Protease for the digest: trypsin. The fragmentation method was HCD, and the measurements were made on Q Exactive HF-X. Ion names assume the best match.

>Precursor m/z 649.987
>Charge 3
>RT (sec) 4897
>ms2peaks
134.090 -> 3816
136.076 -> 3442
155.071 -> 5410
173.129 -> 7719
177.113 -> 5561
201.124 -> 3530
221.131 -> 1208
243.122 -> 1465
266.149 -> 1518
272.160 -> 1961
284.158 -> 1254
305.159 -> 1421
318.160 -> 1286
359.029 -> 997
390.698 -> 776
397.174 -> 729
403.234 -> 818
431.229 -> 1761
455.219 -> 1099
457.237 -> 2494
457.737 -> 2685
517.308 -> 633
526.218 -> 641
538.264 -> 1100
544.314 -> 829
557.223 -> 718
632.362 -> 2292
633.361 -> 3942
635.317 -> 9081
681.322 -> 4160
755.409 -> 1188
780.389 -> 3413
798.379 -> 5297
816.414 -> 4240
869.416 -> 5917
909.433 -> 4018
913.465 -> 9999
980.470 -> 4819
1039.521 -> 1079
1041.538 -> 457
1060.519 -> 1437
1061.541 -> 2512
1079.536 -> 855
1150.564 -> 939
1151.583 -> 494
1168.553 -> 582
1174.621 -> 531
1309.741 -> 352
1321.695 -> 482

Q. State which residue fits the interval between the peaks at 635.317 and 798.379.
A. Taking the difference yields 163.062, in agreement with tyrosine (Y), residue mass 163.063.

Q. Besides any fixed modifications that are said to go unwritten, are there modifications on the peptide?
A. The answer is no.

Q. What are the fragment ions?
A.
* 538.264 = y4
* 635.317 = y5
* 318.160 = y5++
* 798.379 = y6
* 869.416 = y7
* 1039.521 = y9
* 1168.553 = y10
* 681.322 = b6
* 780.389 = b7
* 390.698 = b7++
* 909.433 = b8
* 455.219 = b8++
* 980.470 = b9
* 1079.536 = b10
* 1150.564 = b11
* 173.129 = internal-SL-CO
* 201.124 = internal-SL
* 431.229 = internal-VAYP
* 136.076 = Imm-Y

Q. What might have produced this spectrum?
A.
#1 HSLIDDVEAVAYPSFER, probability 0.99

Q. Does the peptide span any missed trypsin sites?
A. No missed cleavages.